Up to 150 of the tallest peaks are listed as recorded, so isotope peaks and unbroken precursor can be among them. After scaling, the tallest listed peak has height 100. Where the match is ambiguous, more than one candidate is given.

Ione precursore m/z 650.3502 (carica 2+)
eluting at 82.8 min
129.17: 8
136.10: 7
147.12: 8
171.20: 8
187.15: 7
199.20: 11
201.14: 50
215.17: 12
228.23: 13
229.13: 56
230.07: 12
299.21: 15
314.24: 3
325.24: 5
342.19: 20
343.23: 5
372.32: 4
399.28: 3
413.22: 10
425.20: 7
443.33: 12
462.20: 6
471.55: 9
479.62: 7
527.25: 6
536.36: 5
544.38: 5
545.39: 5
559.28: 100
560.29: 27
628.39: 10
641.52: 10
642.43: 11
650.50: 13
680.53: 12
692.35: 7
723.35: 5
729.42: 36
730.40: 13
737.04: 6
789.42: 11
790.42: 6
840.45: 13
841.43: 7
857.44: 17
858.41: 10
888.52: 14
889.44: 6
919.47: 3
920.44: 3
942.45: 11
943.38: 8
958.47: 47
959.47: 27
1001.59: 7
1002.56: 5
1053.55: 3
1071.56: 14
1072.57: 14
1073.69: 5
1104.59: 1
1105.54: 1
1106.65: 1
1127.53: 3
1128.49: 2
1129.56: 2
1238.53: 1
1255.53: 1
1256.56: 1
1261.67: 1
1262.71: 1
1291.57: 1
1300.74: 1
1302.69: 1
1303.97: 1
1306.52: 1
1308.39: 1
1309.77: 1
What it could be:
  DLLTQGIPWEK (99%)
PTMs: none; Molecular formula: C60H94N14O18; Theoretical neutral mass: 1298.6871 Da; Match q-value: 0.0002; Precursor neutral mass: 1298.686 Da; Order taken from the database: D1-L2, W9-E10
Fragment annotation: {"129.17": "y1-H2O", "147.12": "y1", "201.14": "a2", "229.13": "b2", "314.24": "a3", "342.19": "b3", "425.20": "b4-H2O", "443.33": "b4", "462.20": "y3", "527.25": "y9-H2O²⁺", "536.36": "y9²⁺", "559.28": "y4", "560.29": "y4 iso1", "628.39": "b6", "641.52": "precursor-H2O²⁺", "723.35": "b7-H2O", "729.42": "y6", "730.40": "y6 iso1", "840.45": "y7-NH3", "841.43": "y7-NH3 iso1", "857.44": "y7", "858.41": "y7 iso1", "958.47": "y8", "959.47": "y8 iso1", "1053.55": "y9-H2O", "1071.56": "y9"}

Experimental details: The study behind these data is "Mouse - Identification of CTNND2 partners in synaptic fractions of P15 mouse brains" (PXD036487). The sample was obtained from Mus musculus. The study seeks binding partners of the synaptic protein CTNND2 (delta-catenin) in developing synapses. Synaptic membrane fractions from postnatal day 15 mouse brains were immunoprecipitated with an anti-CTNND2 antibody or control rabbit IgG, and the bound proteins were identified by LC-MS/MS. Sample details: strain: Swiss; material: brain synaptic membrane fraction; time: postnatal day 15. Protease used: trypsin. Mass spectrometer Orbitrap Fusion, fragmentation HCD. Expect fragment mass errors of up to 0.5 m/z.